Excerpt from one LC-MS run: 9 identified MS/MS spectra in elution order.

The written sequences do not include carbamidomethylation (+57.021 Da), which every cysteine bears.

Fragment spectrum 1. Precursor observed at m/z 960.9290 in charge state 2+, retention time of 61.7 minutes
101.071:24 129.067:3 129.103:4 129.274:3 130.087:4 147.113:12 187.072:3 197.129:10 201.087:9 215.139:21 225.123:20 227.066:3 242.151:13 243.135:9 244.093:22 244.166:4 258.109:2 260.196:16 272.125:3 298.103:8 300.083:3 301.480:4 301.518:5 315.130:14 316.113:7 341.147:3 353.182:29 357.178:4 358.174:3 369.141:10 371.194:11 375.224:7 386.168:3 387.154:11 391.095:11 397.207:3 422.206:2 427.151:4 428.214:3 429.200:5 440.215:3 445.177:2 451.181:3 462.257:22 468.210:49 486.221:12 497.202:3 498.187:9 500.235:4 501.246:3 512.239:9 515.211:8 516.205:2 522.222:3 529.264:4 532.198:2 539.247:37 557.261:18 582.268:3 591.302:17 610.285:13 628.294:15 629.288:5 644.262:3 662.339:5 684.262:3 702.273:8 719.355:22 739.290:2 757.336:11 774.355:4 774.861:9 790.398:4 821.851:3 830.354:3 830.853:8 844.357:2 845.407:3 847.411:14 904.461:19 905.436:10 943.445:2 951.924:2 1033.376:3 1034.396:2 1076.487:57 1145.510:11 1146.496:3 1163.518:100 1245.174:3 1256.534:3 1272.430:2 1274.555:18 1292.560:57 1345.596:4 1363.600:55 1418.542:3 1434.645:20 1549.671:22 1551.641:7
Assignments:
- 147.113: y1 +K
- 260.196: y2 +L
- 375.224: y3 +D
- 462.257: y4 +S
- 591.302: y5 +E
- 662.339: y6 +A
- 719.355: y7 +G
- 790.398: y8 +A
- 847.411: y9 +G
- 1076.487: y12 +N[Deamidated]GG
- 1163.518: y13 +S
- 582.268: y13(2+)
- 1292.560: y14 +E
- 1363.600: y15 +A
- 1434.645: y16 +A
- 1549.671: y17 +D
- 243.135: b2 +EL
- 371.194: b3 +Q
- 486.221: b4 +D
- 557.261: b5 +A
- 628.294: b6 +A
- 757.336: b7 +E
- 844.357: b8 +S
- 129.103: y1-18
- 130.087: y1-17
- 943.445: y11-18
- 1145.510: y13-18
- 1146.496: y13-17
- 1274.555: y14-18
- 1345.596: y15-18
- 830.354: y18-18(2+)
- 830.853: y18-17(2+)
- 225.123: b2-18
- 353.182: b3-18
- 468.210: b4-18
- 539.247: b5-18
- 610.285: b6-18
- 215.139: a2
- 529.264: a5
- 951.924: precursor-17(2+)
- 129.067: int. GA
- 187.072: int. DA
- 201.087: int. AE
- 242.151: int. LQ
- 244.093: int. QD
- 258.109: int. DAA
- 272.125: int. AAE
- 315.130: int. QDA
- 357.178: int. LQD
- 386.168: int. QDAA
- 387.154: int. DAAE
- 428.214: int. LQDA
- 101.071: imm(Q)
Leading candidate: ELQDAAESN[Deamidated]GGGAGAESDLK picked at isotope +1 (confidence 90%)
Theoretical neutral mass: 1918.8392 Da
Backbone bonds with an ion: 16 of 19
Source protein: AT-rich interaction domain 1A (ARID1A, A0A8V0YQD7)
Neutral mass: 1919.843 Da (M+1 peak)

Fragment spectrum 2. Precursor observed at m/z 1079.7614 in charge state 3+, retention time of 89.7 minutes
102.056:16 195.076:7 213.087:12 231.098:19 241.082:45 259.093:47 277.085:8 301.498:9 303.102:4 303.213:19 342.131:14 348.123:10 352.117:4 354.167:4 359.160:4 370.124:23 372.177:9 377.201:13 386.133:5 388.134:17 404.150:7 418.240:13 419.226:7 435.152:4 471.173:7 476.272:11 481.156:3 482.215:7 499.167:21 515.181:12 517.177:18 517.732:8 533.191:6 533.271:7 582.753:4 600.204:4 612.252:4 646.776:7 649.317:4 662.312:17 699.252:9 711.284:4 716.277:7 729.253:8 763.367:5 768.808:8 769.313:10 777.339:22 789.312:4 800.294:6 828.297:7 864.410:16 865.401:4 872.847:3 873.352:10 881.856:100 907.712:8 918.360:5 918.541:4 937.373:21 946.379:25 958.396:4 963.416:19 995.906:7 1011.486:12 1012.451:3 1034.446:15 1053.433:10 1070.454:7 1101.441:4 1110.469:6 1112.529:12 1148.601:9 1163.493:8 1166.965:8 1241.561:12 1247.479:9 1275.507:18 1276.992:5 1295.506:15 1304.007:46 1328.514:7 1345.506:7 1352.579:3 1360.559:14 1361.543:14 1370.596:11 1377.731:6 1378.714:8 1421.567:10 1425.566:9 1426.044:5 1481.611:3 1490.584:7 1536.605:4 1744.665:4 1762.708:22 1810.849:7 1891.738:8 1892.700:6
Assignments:
- 303.213: y2 +RK
- 418.240: y3 +D
- 533.271: y4 +D
- 662.312: y5 +E
- 777.339: y6 +D
- 963.416: y7 +W
- 482.215: y7(2+)
- 1034.446: y8 +A
- 517.732: y8(2+)
- 1163.493: y9 +E
- 646.776: y10(2+) +E
- 1421.567: y11 +E
- 711.284: y11(2+)
- 1536.605: y12 +D
- 768.808: y12(2+)
- 1762.708: y14 +PE
- 881.856: y14(2+)
- 1891.738: y15 +E
- 946.379: y15(2+)
- 995.906: y16(2+) +V
- 1166.965: y19(2+) +NNN
- 1275.507: y21(2+) +GC
- 1304.007: y22(2+) +G
- 1360.559: y23(2+) +L
- 259.093: b2 +EE
- 388.134: b3 +E
- 517.177: b4 +E
- 1345.506: b12
- 1744.665: y14-18
- 872.847: y14-18(2+)
- 873.352: y14-17(2+)
- 937.373: y15-18(2+)
- 1101.441: y18-17(2+)
- 1295.506: y22-17(2+)
- 241.082: b2-18
- 370.124: b3-18
- 499.167: b4-18
- 612.252: b5-18
- 1328.514: b12-17
- 102.056: a1
- 231.098: a2
- 342.131: int. PED
- 354.167: int. EEL-18
- 372.177: int. EEL
- 471.173: int. EPED
- 729.253: int. PEDEEE
- 769.313: y12(2+) M+1
Leading candidate: EEEELGGCNNNVEPEDEEEAWDEDDRK picked at isotope +1 (confidence 99%)
Theoretical neutral mass: 3235.2644 Da
Backbone bonds with an ion: 20 of 26
Source protein: Protein scribble homolog (SCRIB, A0A8V0XTC7)
Neutral mass: 3236.262 Da (M+1 peak)

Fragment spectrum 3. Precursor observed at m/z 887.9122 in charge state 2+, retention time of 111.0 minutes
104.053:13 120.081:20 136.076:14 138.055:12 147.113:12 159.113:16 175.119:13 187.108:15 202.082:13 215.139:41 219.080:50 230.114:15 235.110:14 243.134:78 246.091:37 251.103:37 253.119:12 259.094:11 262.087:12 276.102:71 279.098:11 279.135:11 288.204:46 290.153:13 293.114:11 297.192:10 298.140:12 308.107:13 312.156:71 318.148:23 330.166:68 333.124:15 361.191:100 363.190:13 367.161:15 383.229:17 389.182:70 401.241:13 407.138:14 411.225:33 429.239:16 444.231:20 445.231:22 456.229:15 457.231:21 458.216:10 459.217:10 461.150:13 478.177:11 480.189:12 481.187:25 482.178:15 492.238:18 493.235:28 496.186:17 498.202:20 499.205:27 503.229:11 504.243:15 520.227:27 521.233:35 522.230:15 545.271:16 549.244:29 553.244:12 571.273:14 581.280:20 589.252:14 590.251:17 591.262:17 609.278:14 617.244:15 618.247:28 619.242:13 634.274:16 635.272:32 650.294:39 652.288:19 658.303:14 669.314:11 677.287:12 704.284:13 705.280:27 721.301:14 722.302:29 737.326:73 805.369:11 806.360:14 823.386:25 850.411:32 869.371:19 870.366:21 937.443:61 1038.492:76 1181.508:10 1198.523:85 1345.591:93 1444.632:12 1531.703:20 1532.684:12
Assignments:
- 147.113: y1 +K
- 549.244: y4 +CNQ
- 650.294: y5 +T
- 737.326: y6 +S
- 850.411: y7 +L
- 937.443: y8 +S
- 1038.492: y9 +T
- 1198.523: y10 +C
- 1345.591: y11 +F
- 1531.703: y13 +SV
- 243.134: b2 +LE
- 330.166: b3 +S
- 429.239: b4 +V
- 312.156: b3-18
- 411.225: b4-18
- 215.139: a2
- 401.241: a4
- 496.186: int. FCTS
- 120.081: imm(F)
Leading candidate: LESVFCTSLSTCNQK picked at isotope +1 (confidence 99%)
Theoretical neutral mass: 1772.8073 Da
Backbone bonds with an ion: 11 of 14
Source protein: Serum response factor-binding protein 1 (SRFBP1, A0A8V0X7V0)
Neutral mass: 1773.810 Da (M+1 peak)

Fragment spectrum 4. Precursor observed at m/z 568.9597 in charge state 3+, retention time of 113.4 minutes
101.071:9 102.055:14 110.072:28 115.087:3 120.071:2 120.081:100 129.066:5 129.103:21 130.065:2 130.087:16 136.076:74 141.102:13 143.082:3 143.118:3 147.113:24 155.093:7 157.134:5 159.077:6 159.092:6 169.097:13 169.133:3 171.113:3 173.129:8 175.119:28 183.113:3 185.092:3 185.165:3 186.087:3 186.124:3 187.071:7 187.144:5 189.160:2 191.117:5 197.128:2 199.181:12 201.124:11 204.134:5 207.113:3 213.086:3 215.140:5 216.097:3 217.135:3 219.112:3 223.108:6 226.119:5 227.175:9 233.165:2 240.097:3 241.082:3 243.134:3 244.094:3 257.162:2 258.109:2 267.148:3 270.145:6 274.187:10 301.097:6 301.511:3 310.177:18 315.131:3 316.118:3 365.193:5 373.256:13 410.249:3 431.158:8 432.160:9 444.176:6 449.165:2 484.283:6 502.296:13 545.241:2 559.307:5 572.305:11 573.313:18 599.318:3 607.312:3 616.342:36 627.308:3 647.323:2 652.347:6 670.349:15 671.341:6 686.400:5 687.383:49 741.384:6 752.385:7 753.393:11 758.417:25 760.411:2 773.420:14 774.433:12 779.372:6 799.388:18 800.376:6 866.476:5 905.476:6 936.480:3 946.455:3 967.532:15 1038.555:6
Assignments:
- 175.119: y1 +R
- 274.187: y2 +V
- 373.256: y3 +V
- 502.296: y4 +E
- 616.342: y5 +N
- 687.383: y6 +A
- 758.417: y7 +A
- 905.476: y8 +F
- 227.175: b2 +IL
- 484.283: b4 +EQ
- 670.349: b6 +GE
- 799.388: b7 +E
- 946.455: b8 +F
- 257.162: y2-17
- 599.318: y5-17
- 741.384: y7-17
- 199.181: a2
- 315.131: int. EQG
- 444.176: int. EQGE
- 101.071: imm(Q)
- 102.055: imm(E)
- 120.081: imm(F)
Leading candidate: ILEQGEEFAANEVVR picked at isotope +1 (confidence 99%)
Theoretical neutral mass: 1702.8526 Da
Backbone bonds with an ion: 11 of 14
Source protein: Endoplasmic reticulum resident protein 29 (ERP29, P81628)
Neutral mass: 1703.857 Da (M+1 peak)

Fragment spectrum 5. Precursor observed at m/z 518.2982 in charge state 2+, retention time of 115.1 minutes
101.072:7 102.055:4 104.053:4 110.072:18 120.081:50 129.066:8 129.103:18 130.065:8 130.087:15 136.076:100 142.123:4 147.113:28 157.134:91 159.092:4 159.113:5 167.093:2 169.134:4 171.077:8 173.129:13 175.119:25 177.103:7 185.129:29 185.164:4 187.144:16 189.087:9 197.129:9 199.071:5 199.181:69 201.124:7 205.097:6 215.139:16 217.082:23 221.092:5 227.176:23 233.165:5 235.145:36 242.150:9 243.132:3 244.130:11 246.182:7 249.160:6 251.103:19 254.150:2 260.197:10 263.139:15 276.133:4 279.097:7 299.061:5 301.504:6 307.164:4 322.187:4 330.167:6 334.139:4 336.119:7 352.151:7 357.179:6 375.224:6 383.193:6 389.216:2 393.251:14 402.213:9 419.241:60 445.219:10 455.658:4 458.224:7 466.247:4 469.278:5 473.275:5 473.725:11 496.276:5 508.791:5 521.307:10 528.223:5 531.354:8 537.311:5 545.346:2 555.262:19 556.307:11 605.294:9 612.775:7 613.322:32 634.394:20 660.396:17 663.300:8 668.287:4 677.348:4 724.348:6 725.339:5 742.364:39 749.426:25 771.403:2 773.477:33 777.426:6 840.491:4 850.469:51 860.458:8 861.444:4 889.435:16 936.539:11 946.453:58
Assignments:
- 147.113: y1 +K
- 246.182: y2 +V
- 393.251: y3 +F
- 521.307: y4 +Q
- 634.394: y5 +I
- 749.426: y6 +D
- 850.469: y7 +T
- 185.129: b2 +AL
- 129.103: y1-18
- 130.087: y1-17
- 473.275: y8-18(2+)
- 383.193: b4-18
- 496.276: b5-18
- 771.403: b7-18
- 157.134: a2
- 508.791: precursor-18(2+)
- 330.167: int. LTD
- 357.179: int. DIQ
- 389.216: int. IQF
- 458.224: int. TDIQ
- 101.072: imm(Q)
- 120.081: imm(F)
Leading candidate: ALTDIQFVK picked at isotope +1 (confidence 99%)
Theoretical neutral mass: 1033.5808 Da
Backbone bonds with an ion: 7 of 8
Source protein: Metal transporter (CNNM2, A0A8V0ZH85)
Neutral mass: 1034.582 Da (M+1 peak)

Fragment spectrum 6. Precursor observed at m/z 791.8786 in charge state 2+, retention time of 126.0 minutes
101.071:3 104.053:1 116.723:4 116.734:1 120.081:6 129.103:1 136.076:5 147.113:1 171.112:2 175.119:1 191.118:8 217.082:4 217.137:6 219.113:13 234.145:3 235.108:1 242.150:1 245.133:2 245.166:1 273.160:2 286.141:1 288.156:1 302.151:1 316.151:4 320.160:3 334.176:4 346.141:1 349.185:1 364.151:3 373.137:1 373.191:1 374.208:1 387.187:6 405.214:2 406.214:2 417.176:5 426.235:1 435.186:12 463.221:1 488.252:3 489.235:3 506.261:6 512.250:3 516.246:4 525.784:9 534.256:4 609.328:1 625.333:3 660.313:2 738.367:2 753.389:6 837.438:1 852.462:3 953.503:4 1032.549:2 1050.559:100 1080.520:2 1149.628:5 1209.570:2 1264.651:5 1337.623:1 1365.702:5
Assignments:
- 147.113: y1 +K
- 234.145: y2 +S
- 609.328: y5 +DFI
- 738.367: y6 +E
- 837.438: y7 +V
- 1080.520: y9 +DQ
- 1209.570: y10 +E
- 1337.623: y11 +Q
- 245.133: b2 +ML
- 373.191: b3 +Q
- 129.103: y1-18
- 660.313: y11-18(2+)
- 217.137: a2
- 101.071: imm(Q)
- 104.053: imm(M)
- 120.081: imm(F)
Leading candidate: MLQEDQVEDFISK picked at isotope +1 (confidence 90%)
Theoretical neutral mass: 1580.7392 Da
Backbone bonds with an ion: 8 of 12
Source protein: UTP6, small subunit processome component (UTP6, A0A8V1APC1)
Neutral mass: 1581.743 Da (M+1 peak)

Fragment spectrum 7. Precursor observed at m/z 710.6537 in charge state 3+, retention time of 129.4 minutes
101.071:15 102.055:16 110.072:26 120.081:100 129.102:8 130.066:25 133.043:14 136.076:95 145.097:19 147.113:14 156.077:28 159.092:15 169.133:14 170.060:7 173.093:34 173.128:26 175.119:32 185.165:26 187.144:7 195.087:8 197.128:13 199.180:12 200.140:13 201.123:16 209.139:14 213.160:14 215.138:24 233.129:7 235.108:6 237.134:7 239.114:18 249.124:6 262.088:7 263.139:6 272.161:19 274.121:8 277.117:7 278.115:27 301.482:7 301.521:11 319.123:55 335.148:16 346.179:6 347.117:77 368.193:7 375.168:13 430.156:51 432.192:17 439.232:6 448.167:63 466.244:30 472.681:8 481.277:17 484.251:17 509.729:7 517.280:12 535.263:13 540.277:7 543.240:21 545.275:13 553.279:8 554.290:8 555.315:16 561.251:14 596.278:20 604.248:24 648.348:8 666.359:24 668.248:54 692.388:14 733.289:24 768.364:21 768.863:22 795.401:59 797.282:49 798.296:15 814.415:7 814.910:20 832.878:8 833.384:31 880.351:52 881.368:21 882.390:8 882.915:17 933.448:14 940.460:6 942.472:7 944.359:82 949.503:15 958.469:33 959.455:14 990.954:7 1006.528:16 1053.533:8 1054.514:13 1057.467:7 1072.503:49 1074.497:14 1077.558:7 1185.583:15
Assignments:
- 175.119: y1 +R
- 335.148: y2 +C
- 668.248: y5 +GM[Oxidation]E
- 797.282: y6 +E
- 944.359: y7 +F
- 472.681: y7(2+)
- 239.114: b2 +TH
- 466.244: b4 +NI
- 553.279: b5 +S
- 666.359: b6 +L
- 795.401: b7 +E
- 958.469: b8 +Y
- 1072.503: b9 +N
- 1185.583: b10 +I
- 833.384: b14(2+)
- 604.248: y5-64
- 733.289: y6-64
- 535.263: b5-18
- 648.348: b6-18
- 940.460: b8-18
- 1054.514: b9-18
- 102.055: imm(E)
- 110.072: imm(H)
- 120.081: imm(F)
- 133.043: imm(C(cam))
- 136.076: imm(Y)
Leading candidate: THNISLEYNIFEGM[Oxidation]ECR picked at isotope +1 (confidence 99%)
Theoretical neutral mass: 2127.9354 Da
Backbone bonds with an ion: 13 of 16
Neutral mass: 2128.939 Da (M+1 peak)

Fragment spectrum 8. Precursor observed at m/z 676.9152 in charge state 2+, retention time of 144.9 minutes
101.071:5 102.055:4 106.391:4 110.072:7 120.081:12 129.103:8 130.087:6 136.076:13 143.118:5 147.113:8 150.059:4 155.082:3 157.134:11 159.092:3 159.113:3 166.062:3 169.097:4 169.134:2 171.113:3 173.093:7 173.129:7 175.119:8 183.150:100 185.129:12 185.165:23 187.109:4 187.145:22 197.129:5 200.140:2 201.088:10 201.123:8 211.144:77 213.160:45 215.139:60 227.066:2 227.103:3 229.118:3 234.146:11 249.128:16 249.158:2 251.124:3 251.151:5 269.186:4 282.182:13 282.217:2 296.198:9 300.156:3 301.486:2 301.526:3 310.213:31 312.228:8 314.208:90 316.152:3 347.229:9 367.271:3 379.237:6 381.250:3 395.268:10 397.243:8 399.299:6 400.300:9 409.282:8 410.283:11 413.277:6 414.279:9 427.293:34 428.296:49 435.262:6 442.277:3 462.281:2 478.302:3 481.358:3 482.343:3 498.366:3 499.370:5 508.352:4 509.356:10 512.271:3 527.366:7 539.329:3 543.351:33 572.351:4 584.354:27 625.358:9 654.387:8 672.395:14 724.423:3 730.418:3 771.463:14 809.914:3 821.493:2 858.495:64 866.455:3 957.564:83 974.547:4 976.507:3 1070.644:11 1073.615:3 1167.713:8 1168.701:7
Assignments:
- 147.113: y1 +K
- 234.146: y2 +S
- 347.229: y3 +L
- 543.351: y5 +PV
- 672.395: y6 +E
- 771.463: y7 +V
- 858.495: y8 +S
- 957.564: y9 +V
- 1070.644: y10 +I
- 584.354: y11(2+) +P
- 185.129: b2 +LA
- 282.182: b3 +P
- 395.268: b4 +I
- 129.103: y1-18
- 130.087: y1-17
- 654.387: y6-18
- 157.134: a2
- 367.271: a4
- 310.213: int. PIV
- 316.152: int. SVE
- 381.250: int. APIV
- 397.243: int. PIVS
- 625.358: int. PIVSVE
- 102.055: imm(E)
Leading candidate: LAPIVSVEPVLSK picked at isotope +1 (confidence 99%)
Theoretical neutral mass: 1350.8123 Da
Backbone bonds with an ion: 10 of 12
Source protein: GDNF family receptor alpha-1 (GFRA1, O13156)
Neutral mass: 1351.816 Da (M+1 peak)

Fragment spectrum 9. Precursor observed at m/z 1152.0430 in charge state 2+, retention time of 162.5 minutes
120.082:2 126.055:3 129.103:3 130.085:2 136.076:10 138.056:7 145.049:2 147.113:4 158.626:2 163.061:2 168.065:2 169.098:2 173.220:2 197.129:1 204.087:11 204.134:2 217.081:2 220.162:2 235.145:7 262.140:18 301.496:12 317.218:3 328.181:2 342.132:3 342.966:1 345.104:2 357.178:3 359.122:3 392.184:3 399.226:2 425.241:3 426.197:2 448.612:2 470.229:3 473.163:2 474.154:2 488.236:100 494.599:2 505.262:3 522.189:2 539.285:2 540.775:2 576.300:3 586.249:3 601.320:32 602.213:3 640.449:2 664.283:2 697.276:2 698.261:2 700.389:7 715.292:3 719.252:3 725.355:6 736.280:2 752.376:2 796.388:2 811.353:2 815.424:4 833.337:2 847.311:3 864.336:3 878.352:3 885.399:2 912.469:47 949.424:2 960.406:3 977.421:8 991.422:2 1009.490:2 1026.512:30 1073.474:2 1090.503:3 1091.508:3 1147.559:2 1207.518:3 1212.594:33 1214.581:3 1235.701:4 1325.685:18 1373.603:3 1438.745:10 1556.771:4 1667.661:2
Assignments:
- 147.113: y1 +K
- 262.140: y2 +D
- 488.236: y4 +PE
- 601.320: y5 +L
- 700.389: y6 +V
- 815.424: y7 +D
- 912.469: y8 +P
- 1026.512: y9 +N
- 1212.594: y10 +W
- 1325.685: y11 +L
- 1438.745: y12 +L
- 392.184: b3 +VYE
- 736.280: b6 +NDD
- 864.336: b7 +Q
- 977.421: b8 +L
- 1090.503: b9 +L
- 129.103: y1-18
- 130.085: y1-17
- 470.229: y4-18
- 1009.490: y9-17
- 719.252: b6-17
- 847.311: b7-17
- 960.406: b8-17
- 1073.474: b9-17
- 1373.603: b11-17
- 235.145: a2
- 949.424: a8
- 342.132: int. PED
- 345.104: int. NDD
- 357.178: int. DQL
- 359.122: int. END
- 425.241: int. PDVL
- 426.197: int. NPDV
- 473.163: int. NDDQ
- 136.076: imm(Y)
- 1091.508: b9 M+1
Leading candidate: VYENDDQLLWNPDVLPEDK picked at isotope +1 (confidence 99%)
Theoretical neutral mass: 2301.0801 Da
Backbone bonds with an ion: 13 of 18
Source protein: Mesoderm induction early response protein 1 (MIER1, Q5ZKT9)
Neutral mass: 2302.071 Da (M+1 peak)

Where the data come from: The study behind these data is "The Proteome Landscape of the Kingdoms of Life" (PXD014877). A survey of the proteomes of about 100 taxonomically diverse organisms from all kingdoms of life (bacteria, archaea, protists, fungi, plants, animals), measured with one standardized workflow using a microstructured chromatography column. Eukaryotic digests were split into 8 high-pH reversed-phase fractions, while prokaryotes were measured as single runs. The data are used to compare proteome composition across species and to train peptide property prediction. Automated in-StageTip (PreOmics iST) lysis, reduction and alkylation at 95 °C, trypsin/LysC digestion; eukaryotic peptides fractionated into 8 high-pH reversed-phase fractions; nanoLC on uPAC micropillar columns, label-free DDA on Q Exactive HF-X. Sample conditions: organism: Gallus gallus; fraction: high-pH fraction 7. The proteins had been digested by trypsin. For these spectra the fragmentation method was HCD.